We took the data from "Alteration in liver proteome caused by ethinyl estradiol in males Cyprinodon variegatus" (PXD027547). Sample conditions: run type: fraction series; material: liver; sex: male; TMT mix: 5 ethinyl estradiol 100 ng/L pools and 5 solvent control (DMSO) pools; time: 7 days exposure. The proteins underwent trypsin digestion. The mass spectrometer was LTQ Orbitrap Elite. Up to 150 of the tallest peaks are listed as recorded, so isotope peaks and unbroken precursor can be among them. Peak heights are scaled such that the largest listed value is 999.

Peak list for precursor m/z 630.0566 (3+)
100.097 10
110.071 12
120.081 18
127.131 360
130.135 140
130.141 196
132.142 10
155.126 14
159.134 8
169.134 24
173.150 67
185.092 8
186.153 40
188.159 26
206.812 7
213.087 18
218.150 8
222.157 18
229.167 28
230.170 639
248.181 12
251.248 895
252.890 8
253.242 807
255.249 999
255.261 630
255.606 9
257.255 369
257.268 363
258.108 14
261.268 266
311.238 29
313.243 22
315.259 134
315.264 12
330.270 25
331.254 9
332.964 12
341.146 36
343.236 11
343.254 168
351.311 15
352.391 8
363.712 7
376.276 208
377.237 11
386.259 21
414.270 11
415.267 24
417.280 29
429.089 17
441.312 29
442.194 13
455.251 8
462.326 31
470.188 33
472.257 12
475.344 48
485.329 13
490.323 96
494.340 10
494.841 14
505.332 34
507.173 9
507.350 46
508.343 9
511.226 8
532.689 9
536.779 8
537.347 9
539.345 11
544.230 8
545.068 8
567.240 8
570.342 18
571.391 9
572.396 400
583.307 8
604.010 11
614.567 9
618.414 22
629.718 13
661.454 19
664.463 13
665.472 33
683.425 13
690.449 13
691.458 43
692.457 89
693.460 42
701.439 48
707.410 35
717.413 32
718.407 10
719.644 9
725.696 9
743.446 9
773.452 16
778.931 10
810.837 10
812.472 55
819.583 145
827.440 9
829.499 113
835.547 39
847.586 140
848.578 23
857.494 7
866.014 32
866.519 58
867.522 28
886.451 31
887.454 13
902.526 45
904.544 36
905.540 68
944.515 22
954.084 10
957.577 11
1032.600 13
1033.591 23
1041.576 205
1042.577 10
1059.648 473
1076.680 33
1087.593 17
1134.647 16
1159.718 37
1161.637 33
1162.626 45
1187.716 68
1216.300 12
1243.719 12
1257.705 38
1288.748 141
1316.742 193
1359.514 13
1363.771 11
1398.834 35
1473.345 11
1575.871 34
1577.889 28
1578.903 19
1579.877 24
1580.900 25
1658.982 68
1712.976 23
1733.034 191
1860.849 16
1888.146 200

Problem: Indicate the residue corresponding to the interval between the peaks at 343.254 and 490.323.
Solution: The distance between the peaks is 147.069, which fits the residue mass of phenylalanine (F), 147.068.

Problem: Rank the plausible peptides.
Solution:
1. (tmt)-LFK(tmt)PDQEPVK(tmt) (99%)

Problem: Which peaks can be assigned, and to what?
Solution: immonium F at 120.08; reporter ion at 127.13; reporter ion at 130.14; reporter ion at 130.14; intact tag at 230.17; a1 at 315.26; PDQ internal at 341.15; b1 at 343.25; y1 at 376.28; a2 at 462.33; PDQE internal at 470.19; y2 at 475.34; b2 at 490.32; PDQEP internal at 567.24; K(tmt)PD internal at 570.34; y3 at 572.40; y4-H2O at 683.43; y4 at 701.44; b8++ at 707.41; FK(tmt)PD internal at 717.41; y9++ at 773.45; y5-NH3 at 812.47; a3 at 819.58; y5 at 829.50; b3 at 847.59; y6 at 944.52; y7 at 1041.58; y7 isotope at 1042.58; a6 at 1159.72; b6 at 1187.72; y8 at 1398.83; prec at 1888.15

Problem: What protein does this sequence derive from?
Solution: Thioredoxin domain-containing protein 5 (A0A3Q2FDT6), residues 116 to 125.

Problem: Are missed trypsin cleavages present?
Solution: Count: 0.